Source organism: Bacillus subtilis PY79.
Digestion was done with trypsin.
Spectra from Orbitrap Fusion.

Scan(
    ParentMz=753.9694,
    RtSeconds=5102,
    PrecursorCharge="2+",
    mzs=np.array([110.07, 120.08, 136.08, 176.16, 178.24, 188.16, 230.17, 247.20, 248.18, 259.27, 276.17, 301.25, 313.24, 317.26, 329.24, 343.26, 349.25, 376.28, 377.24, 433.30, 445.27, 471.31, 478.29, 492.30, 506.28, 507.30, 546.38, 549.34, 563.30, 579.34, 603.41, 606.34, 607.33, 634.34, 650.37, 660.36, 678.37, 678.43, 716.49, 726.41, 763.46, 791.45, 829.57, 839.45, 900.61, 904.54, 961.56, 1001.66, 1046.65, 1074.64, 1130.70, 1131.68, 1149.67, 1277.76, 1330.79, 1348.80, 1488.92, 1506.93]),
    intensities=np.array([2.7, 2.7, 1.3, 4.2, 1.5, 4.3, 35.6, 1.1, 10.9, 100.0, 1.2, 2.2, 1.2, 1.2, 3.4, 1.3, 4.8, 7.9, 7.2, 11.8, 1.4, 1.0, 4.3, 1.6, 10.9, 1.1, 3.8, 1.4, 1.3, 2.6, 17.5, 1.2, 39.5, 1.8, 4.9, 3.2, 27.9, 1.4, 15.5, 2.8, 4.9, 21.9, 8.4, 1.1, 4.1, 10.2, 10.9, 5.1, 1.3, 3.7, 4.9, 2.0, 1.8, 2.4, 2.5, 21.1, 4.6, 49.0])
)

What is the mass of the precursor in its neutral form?
(m/z − 1.00728) × 2 = 1505.924 Da.

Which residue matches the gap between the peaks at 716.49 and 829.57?
A gap of 113.08 fits leucine or isoleucine (L/I), residue mass 113.08.

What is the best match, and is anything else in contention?
1) [TMT6plex]-FETAILGLGK[TMT6plex]	secure, 99%

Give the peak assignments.
1506.93 p, 607.33 b(3), 230.17 intact tag, 678.37 b(4), 791.45 b(5), 603.41 y(4), 716.49 y(5), 433.30 y(2), 961.56 b(7), 506.28 b(2), 904.54 b(6), 829.57 y(6), 376.28 y(1), 377.24 b(1), 1001.66 y(8), 763.46 a(5), 1130.70 y(9), 650.37 a(4), 349.25 a(1), 478.29 a(2), 900.61 y(7), 546.38 y(3), 1074.64 b(8), 660.36 b(4)-H2O, 120.08 immonium F, 579.34 a(3), 1131.68 b(9), 1046.65 a(8)